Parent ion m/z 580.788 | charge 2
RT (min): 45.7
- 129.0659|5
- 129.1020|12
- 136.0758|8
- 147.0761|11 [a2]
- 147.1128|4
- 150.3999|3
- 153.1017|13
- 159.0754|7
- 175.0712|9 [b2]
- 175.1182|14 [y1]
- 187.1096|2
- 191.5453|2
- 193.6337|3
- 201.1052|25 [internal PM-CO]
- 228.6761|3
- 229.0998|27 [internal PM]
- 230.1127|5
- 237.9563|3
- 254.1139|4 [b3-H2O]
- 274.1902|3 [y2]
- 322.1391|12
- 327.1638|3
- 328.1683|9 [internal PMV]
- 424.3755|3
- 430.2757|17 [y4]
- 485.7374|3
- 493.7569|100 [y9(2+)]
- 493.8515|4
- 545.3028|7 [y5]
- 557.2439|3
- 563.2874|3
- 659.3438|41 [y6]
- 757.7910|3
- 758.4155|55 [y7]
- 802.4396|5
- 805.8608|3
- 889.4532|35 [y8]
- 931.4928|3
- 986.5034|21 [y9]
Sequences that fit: {"SSPMVNDGVVR": "99%"}
Molecular formula: C47H81N15O17S
Share of listed intensity explained: 77%
Cleavages seen: 8 of 10
Residues the ladder does not order: G8-V9

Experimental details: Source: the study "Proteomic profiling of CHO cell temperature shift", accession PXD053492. Material from Cricetulus griseus was analysed. Sample conditions: strain: CHO-K1 (monoclonal antibody producing); material: cells; medium: SFM-II; treatment: 37 °C (no shift). Protease: trypsin. Instrument used: Orbitrap Eclipse. Fragmentation used: HCD.